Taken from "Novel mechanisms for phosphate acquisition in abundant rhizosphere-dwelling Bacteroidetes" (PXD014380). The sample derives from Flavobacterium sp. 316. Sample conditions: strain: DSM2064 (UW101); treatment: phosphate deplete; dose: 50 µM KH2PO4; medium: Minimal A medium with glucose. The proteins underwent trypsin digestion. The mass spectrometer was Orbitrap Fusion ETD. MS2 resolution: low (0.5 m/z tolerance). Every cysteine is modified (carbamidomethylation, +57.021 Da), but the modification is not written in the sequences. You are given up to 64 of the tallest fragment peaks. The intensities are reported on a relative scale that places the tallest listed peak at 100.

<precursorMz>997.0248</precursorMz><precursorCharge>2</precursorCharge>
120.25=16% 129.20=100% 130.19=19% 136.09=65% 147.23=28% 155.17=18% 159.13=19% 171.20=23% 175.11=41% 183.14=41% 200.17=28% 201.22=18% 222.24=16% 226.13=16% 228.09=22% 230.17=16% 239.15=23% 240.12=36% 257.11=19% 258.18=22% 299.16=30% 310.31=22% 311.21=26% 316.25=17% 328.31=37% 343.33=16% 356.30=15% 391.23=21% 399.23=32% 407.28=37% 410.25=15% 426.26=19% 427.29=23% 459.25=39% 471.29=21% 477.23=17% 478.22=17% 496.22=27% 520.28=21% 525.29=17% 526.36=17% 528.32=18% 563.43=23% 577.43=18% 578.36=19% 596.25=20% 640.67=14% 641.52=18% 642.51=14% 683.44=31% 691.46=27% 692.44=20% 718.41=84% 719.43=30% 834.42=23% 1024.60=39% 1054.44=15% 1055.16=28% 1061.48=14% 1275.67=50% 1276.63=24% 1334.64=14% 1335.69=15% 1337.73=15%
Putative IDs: unknown
Precursor neutral mass: 1992.035 Da